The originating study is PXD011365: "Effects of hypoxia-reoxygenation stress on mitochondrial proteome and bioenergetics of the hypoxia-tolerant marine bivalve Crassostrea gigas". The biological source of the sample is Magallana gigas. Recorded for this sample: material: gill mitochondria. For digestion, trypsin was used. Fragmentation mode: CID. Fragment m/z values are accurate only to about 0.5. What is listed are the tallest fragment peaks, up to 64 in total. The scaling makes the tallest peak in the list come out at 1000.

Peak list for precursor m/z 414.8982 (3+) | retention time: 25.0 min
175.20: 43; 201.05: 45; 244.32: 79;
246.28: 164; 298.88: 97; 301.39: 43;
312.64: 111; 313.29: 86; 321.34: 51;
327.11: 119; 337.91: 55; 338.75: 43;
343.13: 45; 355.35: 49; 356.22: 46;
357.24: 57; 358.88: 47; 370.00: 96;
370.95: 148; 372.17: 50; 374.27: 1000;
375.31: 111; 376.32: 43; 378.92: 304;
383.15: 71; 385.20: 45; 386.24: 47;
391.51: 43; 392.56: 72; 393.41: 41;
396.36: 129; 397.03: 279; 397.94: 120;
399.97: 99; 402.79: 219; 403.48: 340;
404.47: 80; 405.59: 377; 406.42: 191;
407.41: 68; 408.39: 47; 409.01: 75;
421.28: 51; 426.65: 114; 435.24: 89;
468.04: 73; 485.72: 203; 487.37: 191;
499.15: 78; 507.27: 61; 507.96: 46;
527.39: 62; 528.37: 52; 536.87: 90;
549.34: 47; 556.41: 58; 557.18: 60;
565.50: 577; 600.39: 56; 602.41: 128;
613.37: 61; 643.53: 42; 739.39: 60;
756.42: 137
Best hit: LGKEVNDLQAR (prob. 99%)
Mods: none
Theoretical neutral mass: 1241.6728 Da
Mass error: -0.0 ppm
Precursor neutral mass: 1241.673 Da
Peak identities: y1 +R 175.20, y2 +A 246.28, y3 +Q 374.27, y4 +L 487.37, y5 +D 602.41, y9(2+) 536.87, y10(2+) +G 565.50, b5 527.39, b6(2+) +N 321.34, b7 +D 756.42, b7(2+) 378.92, b8(2+) +L 435.24, y3-NH3 357.24, y3 M+1 375.31